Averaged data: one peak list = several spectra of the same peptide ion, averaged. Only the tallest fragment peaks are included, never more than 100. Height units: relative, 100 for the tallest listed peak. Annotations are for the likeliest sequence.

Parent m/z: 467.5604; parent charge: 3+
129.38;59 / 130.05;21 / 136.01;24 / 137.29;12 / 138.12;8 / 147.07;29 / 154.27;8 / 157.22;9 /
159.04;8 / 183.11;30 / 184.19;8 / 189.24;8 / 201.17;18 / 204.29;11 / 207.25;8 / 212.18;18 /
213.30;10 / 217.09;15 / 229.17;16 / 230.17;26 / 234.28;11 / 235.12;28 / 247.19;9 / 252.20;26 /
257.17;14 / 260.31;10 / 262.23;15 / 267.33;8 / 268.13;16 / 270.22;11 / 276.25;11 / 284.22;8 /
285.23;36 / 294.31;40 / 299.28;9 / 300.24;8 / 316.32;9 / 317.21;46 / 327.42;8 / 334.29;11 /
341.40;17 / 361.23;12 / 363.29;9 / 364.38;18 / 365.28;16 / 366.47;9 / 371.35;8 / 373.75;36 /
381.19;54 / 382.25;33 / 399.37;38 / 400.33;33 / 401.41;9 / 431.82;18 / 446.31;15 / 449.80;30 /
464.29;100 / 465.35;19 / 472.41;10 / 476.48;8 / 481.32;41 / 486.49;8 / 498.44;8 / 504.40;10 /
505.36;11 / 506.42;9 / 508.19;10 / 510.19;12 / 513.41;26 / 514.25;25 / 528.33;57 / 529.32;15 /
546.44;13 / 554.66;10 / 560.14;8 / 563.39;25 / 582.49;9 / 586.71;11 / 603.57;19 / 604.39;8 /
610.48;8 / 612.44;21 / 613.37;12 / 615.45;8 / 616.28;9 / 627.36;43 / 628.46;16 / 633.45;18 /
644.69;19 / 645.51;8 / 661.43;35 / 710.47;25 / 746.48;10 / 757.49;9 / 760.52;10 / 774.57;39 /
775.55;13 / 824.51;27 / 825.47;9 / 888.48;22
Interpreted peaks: 147.07 [y1+ +K]; 294.31 [y2+ +M[Oxidation]]; 381.19 [y3+ +S]; 528.33 [y4+ +F]; 888.48 [y7+ +NFV]; 644.69 [y10++ +DFH]; 229.17 [b2+ +LD]; 201.17 [a2+]; 513.41 [b4+ or y8++]; 627.36 [y5+ or b5+]; 774.57 [y6+ or b6+]; 529.32 [y4+ 13C]
Putative peptide: LDFHNFVFSM[Oxidation]K (almost certain, 99%)
Molecular formula: C66H93N15O17S
Matched intensity: 20%
Cleavages seen: 7 of 10
Order taken from the database: F3-H4, N5-V7

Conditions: Sample source (organism): Zea mays. MS/MS fragmentation: HCD. Expect fragment mass errors of up to 0.5 m/z.